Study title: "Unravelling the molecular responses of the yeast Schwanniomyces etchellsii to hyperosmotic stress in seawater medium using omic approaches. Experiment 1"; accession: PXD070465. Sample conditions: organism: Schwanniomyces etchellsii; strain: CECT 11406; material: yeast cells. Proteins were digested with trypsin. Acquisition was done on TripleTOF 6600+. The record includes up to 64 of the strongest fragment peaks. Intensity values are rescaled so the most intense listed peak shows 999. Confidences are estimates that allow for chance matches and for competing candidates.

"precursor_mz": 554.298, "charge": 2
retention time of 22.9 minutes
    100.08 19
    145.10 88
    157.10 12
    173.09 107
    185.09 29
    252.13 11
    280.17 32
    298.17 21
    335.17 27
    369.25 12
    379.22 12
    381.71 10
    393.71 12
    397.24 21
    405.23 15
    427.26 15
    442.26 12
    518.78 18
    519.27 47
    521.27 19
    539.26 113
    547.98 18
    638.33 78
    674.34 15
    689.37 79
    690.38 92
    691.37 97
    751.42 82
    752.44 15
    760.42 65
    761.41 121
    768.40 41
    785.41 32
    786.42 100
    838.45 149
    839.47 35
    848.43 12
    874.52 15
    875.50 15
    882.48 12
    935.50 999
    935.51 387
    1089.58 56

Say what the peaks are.
145.10 is a2, 173.09 is b2, 185.09 is internal-PS, 252.13 is b3-H2O, 280.17 is internal-PSL-H2O, 298.17 is internal-PSL, 335.17 is y3, 518.78 is y10^2, 539.26 is y5, 638.33 is y6, 751.42 is y7, 838.45 is y8, 935.50 is y9

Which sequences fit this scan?
#1 ATPSLVGFGMK | 99%

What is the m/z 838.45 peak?
At m/z 838.45: y8, corresponding to the last 8 residues (SLVGFGMK), charge 1+.

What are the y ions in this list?
y3, y5, y6, y7, y8, y9 and y10.